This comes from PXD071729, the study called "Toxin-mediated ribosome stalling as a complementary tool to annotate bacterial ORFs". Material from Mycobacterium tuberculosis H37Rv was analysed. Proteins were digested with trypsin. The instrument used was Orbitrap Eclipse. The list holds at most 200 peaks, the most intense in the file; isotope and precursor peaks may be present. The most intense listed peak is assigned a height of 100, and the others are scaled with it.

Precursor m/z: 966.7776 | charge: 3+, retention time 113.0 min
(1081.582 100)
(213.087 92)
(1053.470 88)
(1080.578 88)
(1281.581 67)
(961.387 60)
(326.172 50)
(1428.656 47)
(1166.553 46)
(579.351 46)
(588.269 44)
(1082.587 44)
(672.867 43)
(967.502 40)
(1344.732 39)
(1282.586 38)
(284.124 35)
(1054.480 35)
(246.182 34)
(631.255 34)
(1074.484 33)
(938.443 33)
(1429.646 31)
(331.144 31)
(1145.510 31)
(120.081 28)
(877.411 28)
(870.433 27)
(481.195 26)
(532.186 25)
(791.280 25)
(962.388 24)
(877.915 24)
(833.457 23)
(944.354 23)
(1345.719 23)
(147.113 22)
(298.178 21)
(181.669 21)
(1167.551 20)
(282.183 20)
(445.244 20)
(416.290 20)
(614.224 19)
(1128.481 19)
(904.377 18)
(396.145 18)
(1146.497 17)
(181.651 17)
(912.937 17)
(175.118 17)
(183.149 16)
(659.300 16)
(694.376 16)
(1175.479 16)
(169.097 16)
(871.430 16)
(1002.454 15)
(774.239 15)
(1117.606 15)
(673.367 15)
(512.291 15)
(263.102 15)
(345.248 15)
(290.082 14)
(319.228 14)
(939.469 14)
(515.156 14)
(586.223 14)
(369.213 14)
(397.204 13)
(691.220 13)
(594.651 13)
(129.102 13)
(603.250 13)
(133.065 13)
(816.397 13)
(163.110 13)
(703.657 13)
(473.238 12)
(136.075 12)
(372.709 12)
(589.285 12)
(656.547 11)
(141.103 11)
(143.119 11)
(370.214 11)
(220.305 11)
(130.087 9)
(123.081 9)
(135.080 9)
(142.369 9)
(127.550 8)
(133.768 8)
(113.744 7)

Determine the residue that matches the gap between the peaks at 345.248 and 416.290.
Observed 71.042, residue mass 71.037, matched to alanine (A).

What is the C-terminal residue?
Lysine, written K.

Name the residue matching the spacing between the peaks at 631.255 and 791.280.
Difference 160.025, in line with cysteine (C) with carbamidomethylation (residue mass 160.031).

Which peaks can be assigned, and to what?
147.113: y1, 246.182: y2, 345.248: y3, 416.290: y4, 579.351: y5, 694.376: y6, 938.443: y8, 1053.470: y9, 1166.553: y10, 1281.581: y11, 1428.656: y12, 877.411: y15++, 912.937: y16++, 290.082: b2, 532.186: b5, 631.255: b6, 791.280: b7, 904.377: b8, 961.387: b9, 1074.484: b10, 1145.510: b11, 129.102: y1-H2O, 130.087: y1-NH3, 515.156: b5-NH3, 614.224: b6-NH3, 774.239: b7-NH3, 944.354: b9-NH3, 1128.481: b11-NH3, 141.103: internal AP-CO, 169.097: internal AP, 213.087: internal PD, 263.102: internal FD, 282.183: internal IAP, 284.124: internal APD, 326.172: internal PDI, 331.144: internal AVC[+57.0215], 473.238: internal PDIF, 588.269: internal PDIFD, 120.081: imm F, 136.075: imm Y, 877.915: y15++ iso1, 962.388: b9 iso1, 1054.480: y9 iso1, 1167.551: y10 iso1, 1282.586: y11 iso1

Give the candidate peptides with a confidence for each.
#1 C[+57.0215]EGNAVC[+57.0215]LGIAPDIFDLDDEDYAVVK | secure

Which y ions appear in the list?
y1, y2, y3, y4, y5, y6, y8, y9, y10, y11, y12, y15 and y16.

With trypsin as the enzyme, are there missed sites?
None.